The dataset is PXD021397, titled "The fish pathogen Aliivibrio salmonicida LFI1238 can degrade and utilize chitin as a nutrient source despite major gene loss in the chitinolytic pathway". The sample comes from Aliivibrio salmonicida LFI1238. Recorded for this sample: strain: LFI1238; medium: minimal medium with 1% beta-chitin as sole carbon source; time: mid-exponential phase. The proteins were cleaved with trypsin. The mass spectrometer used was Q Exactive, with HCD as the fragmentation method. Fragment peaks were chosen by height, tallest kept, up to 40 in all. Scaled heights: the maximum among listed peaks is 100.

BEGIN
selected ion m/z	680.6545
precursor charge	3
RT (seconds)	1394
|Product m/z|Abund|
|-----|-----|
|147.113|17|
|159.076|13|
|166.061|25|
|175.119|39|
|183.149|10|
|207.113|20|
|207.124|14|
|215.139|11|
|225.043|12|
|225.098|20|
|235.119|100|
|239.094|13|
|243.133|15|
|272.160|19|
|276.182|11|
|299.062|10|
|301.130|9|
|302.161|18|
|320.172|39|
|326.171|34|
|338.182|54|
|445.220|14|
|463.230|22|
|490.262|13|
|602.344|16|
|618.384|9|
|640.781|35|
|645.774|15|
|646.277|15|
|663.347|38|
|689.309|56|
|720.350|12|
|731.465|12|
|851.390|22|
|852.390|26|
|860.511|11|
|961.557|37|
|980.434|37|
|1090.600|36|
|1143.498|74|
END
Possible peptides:
1) ISHPIDPHYEMTEISDR (confidence 0.99)
Modified residues: none
Theoretical neutral mass: 2038.9418 Da
Share of listed intensity explained: 64%
Organism: Aliivibrio salmonicida
Order not shown by the fragments: I1-H3, P4-D6, T12-E13, I14-D16
Annotation:
175.119 → y1
207.124 → int. HP-CO
215.139 → int. EI-CO
225.098 → int. SH
235.119 → int. HP
243.133 → int. EI
301.130 → int. HY
320.172 → b3-H2O
326.171 → int. PID
338.182 → b3
463.230 → int. HPID
490.262 → y4
640.781 → y10 2+
663.347 → b6
689.309 → y11 2+
720.350 → y6
851.390 → y7
980.434 → y8
1143.498 → y9
Further peaks fit a co-eluting peptide: SAIETELTEIKK/2 at m/z 681.38, with y1 147.113, b2 159.076, b3 272.160, y5 618.384, y6 731.465, y7 860.511, y8 961.557, y9 1090.600